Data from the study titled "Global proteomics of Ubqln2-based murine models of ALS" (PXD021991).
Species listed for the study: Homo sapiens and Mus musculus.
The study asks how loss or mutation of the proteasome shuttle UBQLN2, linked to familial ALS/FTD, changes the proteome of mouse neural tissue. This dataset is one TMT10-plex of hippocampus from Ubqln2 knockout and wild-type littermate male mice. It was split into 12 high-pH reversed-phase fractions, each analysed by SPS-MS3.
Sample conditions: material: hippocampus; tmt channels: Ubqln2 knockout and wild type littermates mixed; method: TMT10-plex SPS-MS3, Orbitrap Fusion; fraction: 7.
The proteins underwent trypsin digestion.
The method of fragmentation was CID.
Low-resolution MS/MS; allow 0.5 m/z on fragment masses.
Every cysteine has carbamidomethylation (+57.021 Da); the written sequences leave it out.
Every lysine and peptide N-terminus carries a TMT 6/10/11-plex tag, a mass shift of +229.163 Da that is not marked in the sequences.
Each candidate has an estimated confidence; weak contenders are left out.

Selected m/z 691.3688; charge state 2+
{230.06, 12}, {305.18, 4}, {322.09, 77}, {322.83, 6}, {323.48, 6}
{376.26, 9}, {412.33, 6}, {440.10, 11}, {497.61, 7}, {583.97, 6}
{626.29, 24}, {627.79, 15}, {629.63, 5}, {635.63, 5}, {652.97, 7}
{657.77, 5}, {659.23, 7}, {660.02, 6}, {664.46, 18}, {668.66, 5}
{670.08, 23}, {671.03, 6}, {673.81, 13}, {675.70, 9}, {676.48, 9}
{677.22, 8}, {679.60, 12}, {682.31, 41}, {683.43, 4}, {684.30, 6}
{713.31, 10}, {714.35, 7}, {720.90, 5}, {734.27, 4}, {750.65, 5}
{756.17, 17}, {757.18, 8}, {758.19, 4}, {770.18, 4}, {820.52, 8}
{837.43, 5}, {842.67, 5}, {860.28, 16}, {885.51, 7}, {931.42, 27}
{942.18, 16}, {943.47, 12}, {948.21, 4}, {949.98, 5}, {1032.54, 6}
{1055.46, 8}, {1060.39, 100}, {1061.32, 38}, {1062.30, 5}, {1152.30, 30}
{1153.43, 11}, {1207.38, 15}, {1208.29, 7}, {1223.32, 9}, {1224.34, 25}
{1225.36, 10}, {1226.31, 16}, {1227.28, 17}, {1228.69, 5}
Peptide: PLGESFAEFR (0.99)
Modifications: only the fixed ones
Formula: C61[13C]4H97N14[15N]O18
Precursor mass error: -0.7 ppm
Intensity explained: 50%
Bond coverage: 8 of 9
Order taken from the database: G3-E4
Labelled peaks: 322.09: y_2; 412.33: a_2; 440.10: b_2; 626.29: b_4; 682.31: precursor-H2O++; 713.31: b_5; 756.17: y_6; 757.18: y_6 isotope; 860.28: b_6; 931.42: b_7; 942.18: y_8; 1055.46: y_9; 1060.39: b_8; 1061.32: b_8 isotope; 1207.38: b_9; 1208.29: b_9 isotope